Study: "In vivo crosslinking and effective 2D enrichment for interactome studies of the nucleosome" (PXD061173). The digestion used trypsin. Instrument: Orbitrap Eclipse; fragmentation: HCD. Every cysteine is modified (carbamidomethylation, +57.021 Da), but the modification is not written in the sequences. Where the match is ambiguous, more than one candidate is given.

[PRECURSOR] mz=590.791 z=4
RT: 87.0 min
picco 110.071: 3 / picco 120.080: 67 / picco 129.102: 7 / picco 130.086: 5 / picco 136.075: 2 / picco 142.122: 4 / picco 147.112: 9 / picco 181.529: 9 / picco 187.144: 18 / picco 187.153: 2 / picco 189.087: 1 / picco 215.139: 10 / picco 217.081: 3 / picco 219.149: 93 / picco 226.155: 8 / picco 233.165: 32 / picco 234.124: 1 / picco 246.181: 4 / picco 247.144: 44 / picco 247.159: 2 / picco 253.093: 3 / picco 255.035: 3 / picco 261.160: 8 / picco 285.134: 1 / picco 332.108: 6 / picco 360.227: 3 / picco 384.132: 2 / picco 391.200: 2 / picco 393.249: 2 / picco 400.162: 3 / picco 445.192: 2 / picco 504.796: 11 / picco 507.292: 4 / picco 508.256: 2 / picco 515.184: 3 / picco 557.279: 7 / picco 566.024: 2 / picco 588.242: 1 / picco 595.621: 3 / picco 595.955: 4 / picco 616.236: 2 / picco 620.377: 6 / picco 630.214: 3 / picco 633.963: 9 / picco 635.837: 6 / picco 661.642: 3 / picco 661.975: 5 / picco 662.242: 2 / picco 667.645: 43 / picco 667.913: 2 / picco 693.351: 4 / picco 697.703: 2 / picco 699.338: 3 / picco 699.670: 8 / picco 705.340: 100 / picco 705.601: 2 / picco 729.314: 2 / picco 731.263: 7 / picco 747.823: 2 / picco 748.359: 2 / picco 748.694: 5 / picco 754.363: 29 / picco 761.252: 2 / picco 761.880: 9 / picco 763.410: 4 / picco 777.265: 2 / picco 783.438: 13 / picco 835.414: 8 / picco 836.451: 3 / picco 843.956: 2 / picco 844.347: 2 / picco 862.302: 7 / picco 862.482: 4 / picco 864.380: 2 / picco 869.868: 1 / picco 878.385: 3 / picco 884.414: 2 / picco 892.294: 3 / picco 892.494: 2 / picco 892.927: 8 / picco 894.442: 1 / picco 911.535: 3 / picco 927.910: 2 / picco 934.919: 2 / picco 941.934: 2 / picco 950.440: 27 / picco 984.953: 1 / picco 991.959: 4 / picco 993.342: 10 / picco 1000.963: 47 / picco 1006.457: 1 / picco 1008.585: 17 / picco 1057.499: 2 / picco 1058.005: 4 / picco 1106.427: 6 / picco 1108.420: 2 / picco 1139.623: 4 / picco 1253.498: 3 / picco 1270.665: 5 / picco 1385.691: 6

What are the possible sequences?
* VFITDDFHDMMPKYLNFVK, 0.99

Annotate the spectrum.
110.07 -> imm. H, 120.08 -> imm. F, 129.10 -> y1-H2O, 130.09 -> y1-NH3, 136.08 -> imm. Y, 147.11 -> y1, 187.14 -> int. IT-CO, 189.09 -> int. TD-CO, 215.14 -> int. IT, 217.08 -> int. TD, 219.15 -> a2, 226.16 -> int. PK, 233.17 -> int. FI-CO, 246.18 -> y2, 247.14 -> b2, 253.09 -> int. HD, 261.16 -> int. FI, 285.13 -> int. FH, 332.11 -> int. TDD, 360.23 -> b3, 384.13 -> int. HDM, 391.20 -> int. YLN, 393.25 -> y3, 400.16 -> int. DFH, 445.19 -> int. ITDD, 504.80 -> y8++, 507.29 -> y4, 508.26 -> y12+++, 515.18 -> int. DDFH, 557.28 -> y13+++, 566.02 -> y18++++, 595.62 -> y14+++, 595.96 -> y14+++ 13C, 620.38 -> y5, 633.96 -> y15+++, 635.84 -> y10++, 667.65 -> y16+++, 693.35 -> y11++, 705.34 -> y17+++, 754.36 -> y18+++, 761.88 -> y12++, 763.41 -> int. PKYLNF, 783.44 -> y6, 835.41 -> y13++, 884.41 -> y14-NH3++, 892.93 -> y14++, 911.54 -> y7, 941.93 -> y15-NH3++, 950.44 -> y15++, 991.96 -> y16-H2O++, 1000.96 -> y16++, 1008.59 -> y8, 1057.50 -> y17++, 1058.01 -> y17++ 13C, 1139.62 -> y9, 1270.67 -> y10, 1385.69 -> y11